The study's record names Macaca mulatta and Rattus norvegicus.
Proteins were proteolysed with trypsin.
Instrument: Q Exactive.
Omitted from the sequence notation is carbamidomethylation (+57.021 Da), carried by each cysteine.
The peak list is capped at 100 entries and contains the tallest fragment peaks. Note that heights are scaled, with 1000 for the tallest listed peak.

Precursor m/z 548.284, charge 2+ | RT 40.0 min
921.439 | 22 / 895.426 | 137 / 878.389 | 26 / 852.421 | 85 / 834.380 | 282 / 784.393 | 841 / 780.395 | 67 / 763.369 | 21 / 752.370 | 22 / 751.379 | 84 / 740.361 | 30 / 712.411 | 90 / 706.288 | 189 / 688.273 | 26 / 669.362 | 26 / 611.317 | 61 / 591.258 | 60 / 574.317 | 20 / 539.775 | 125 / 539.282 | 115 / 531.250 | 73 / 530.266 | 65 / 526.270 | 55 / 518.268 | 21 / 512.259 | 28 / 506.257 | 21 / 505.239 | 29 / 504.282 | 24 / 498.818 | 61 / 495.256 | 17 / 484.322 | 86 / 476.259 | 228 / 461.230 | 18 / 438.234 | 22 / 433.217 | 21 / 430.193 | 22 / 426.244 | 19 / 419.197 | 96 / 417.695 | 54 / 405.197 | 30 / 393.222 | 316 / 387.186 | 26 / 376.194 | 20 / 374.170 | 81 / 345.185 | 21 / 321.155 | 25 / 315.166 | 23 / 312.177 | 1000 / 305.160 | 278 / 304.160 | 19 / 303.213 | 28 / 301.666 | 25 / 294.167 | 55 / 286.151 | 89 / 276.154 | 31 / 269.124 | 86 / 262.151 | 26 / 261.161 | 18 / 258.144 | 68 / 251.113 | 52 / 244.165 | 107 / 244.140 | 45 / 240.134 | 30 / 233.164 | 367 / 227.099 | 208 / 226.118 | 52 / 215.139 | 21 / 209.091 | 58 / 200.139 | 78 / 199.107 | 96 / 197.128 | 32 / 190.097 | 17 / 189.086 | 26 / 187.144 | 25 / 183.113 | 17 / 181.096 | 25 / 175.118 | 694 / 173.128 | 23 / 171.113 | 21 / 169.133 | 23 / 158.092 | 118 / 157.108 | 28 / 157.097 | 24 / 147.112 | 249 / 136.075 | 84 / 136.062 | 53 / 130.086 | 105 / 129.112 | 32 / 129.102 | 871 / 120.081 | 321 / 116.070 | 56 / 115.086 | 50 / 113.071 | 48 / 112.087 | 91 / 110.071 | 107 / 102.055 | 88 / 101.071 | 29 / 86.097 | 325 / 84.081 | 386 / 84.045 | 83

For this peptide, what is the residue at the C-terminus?
Arginine, R.

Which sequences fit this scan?
SRTPVQDHR
Chance of being right: 90%

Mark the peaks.
* 312.18 = y2
* 784.39 = b7
* 175.12 = y1
* 539.78 = precursor-NH3(2+)
* 158.09 = y1-NH3
* 539.28 = precursor-H2O(2+)
* 110.07 = H immonium
* 112.09 = R-NH3 immonium
* 852.42 = y7
* 751.38 = y6
* 84.05 = Q-NH3 immonium
* 294.17 = y2-H2O
* 244.14 = b2
* 129.11 = R immonium
* 101.07 = Q immonium
* 157.11 = y1-H2O
* 262.15 = b5-H2O(2+)
* 669.36 = b6
* 921.44 = b8
* 345.19 = b3
* 376.19 = y6(2+)
* 461.23 = b8(2+)

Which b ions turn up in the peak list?
b2, b3, b6, b7 and b8.

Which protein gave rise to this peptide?
Microtubule-associated protein 1B (Map1b, P15205, Rattus norvegicus), residues 1624 to 1632; it is shared, with other genes numbering 2.

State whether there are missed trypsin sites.
Count: 1. Location: after R2.

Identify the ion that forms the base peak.
m/z 312.177 is labelled y2, which refers to the last 2 residues (HR), charge 1+.